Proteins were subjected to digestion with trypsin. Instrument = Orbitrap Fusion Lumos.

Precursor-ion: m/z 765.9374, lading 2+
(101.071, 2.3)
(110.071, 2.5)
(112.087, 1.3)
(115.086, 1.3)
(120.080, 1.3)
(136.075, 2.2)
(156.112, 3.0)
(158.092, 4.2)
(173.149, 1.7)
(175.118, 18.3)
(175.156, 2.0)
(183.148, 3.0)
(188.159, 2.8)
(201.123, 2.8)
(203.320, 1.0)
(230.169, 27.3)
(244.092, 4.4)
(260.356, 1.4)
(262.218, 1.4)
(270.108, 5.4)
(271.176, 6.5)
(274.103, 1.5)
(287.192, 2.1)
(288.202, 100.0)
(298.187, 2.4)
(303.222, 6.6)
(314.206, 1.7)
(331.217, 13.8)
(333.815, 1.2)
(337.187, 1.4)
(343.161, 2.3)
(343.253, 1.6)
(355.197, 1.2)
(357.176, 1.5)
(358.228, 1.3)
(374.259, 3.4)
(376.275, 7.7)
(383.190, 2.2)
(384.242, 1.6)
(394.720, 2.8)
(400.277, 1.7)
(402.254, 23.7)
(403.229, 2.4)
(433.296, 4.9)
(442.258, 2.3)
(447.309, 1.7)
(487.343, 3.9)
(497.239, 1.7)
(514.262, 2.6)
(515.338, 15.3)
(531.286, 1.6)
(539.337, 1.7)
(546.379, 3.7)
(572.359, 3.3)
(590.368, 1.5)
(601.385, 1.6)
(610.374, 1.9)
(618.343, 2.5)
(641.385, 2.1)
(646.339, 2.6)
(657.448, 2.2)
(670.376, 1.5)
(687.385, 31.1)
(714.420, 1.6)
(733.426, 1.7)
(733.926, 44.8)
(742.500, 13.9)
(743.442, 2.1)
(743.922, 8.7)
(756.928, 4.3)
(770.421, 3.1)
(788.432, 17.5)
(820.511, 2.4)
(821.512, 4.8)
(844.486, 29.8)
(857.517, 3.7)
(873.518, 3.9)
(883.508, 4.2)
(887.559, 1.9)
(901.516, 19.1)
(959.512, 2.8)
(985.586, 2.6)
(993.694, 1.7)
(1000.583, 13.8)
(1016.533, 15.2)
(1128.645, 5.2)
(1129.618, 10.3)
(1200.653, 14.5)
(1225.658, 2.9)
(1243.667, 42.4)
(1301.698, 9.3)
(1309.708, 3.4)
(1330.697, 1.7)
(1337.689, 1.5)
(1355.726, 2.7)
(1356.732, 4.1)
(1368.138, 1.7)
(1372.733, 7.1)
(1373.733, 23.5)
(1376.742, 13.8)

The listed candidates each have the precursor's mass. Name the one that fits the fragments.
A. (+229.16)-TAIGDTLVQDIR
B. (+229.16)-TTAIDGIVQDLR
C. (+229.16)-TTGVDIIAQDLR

Candidate A.

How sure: secure, 99%
Ion assignments:
imm Q 101.071
imm R-NH3 112.087
y(1)-NH3+ 158.092
y(1)+ 175.118
cleaved tag 230.169
int. QD 244.092
y(2)-NH3+ 271.176
int. GDT 274.103
y(2)+ 288.202
a(1)+ 303.222
int. TLV 314.206
b(1)+ 331.217
int. VQD 343.161
int. QDI 357.176
a(2)+ 374.259
b(2)-H2O+ 384.242
b(2)+ 402.254
y(3)+ 403.229
a(3)+ 487.343
y(4)-NH3+ 514.262
b(3)+ 515.338
y(4)+ 531.286
b(4)+ 572.359
b(5)+ 687.385
y(6)+ 743.442
parent-H2O++ 756.928
b(6)-H2O+ 770.421
b(6)+ 788.432
y(7)+ 844.486
a(7)+ 873.518
b(7)-H2O+ 883.508
b(7)+ 901.516
y(8)+ 959.512
b(8)+ 1000.583
y(9)+ 1016.533
b(9)+ 1128.645
y(10)+ 1129.618
y(11)+ 1200.653
b(10)-H2O+ 1225.658
b(10)+ 1243.667